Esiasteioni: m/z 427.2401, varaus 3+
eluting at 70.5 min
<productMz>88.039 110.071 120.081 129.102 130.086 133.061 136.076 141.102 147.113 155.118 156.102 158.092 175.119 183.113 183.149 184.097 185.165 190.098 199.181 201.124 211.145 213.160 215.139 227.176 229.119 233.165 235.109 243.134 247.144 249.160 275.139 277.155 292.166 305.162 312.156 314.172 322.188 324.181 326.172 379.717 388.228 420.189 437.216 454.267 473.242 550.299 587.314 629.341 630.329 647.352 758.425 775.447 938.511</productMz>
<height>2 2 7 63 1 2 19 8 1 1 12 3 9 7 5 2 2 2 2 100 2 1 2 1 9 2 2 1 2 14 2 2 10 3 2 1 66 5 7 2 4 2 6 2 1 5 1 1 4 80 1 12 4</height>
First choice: DILYKPIDFR - 99%
Modifications: none
Calculated mass: 1278.6972 Da
Precursor mass error: +1.0 ppm
Matched intensity: 77%
Bonds covered: 8 of 9
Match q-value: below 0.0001
Protein match: non-specific serine/threonine protein kinase (TGME49_253940, S8F7E1)
Location: 292-301
Observed mass: 1278.698 Da
Fragment assignments: 88.039 [a(1)]; 120.081 [immonium F]; 136.076 [immonium Y]; 158.092 [y(1)-NH3]; 175.119 [y(1)]; 183.149 [internal PI-CO]; 199.181 [internal IL-CO]; 201.124 [a(2)]; 211.145 [internal PI]; 227.176 [internal IL]; 229.119 [b(2)]; 249.160 [internal LY-CO]; 277.155 [internal LY]; 292.166 [internal YK]; 305.162 [y(2)-NH3]; 322.188 [y(2)]; 324.181 [y(5) 2+]; 326.172 [internal PID]; 379.717 [y(6)-NH3 2+]; 388.228 [y(6) 2+]; 420.189 [y(3)-NH3]; 437.216 [y(3)]; 454.267 [internal KPID]; 473.242 [internal PIDF]; 550.299 [y(4)]; 629.341 [y(5)-H2O]; 630.329 [y(5)-NH3]; 647.352 [y(5)]; 758.425 [y(6)-NH3]; 775.447 [y(6)]; 938.511 [y(7)]

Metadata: Source organism: Toxoplasma gondii ME49. Experimental condition: strain: ME49; extract: in-gel tryptic digest. The digestion used trypsin. Acquisition instrument: Orbitrap Eclipse.